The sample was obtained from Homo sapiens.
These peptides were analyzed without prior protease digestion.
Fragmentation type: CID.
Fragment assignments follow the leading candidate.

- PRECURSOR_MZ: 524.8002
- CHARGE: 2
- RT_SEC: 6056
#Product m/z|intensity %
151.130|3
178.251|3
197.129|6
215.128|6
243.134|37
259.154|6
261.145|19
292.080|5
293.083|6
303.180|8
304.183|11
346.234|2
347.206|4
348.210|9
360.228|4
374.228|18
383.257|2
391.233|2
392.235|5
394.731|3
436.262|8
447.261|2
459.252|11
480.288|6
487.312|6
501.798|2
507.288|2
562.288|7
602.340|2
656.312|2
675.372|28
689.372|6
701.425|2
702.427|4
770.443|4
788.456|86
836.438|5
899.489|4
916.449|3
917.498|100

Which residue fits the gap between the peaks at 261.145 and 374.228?
gap=113.083; residue=leucine or isoleucine (L/I); residue mass=113.084

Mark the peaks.
261.145 = y2, 374.228 = y3, 487.312 = y4, 602.340 = y5, 689.372 = y6, 836.438 = y7, 360.228 = b3, 447.261 = b4, 562.288 = b5, 675.372 = b6, 788.456 = b7, 917.498 = b8, 243.134 = y2-H2O, 770.443 = b7-H2O, 899.489 = b8-H2O

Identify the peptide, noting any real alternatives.
VLFSDLIEL (confidence 99%)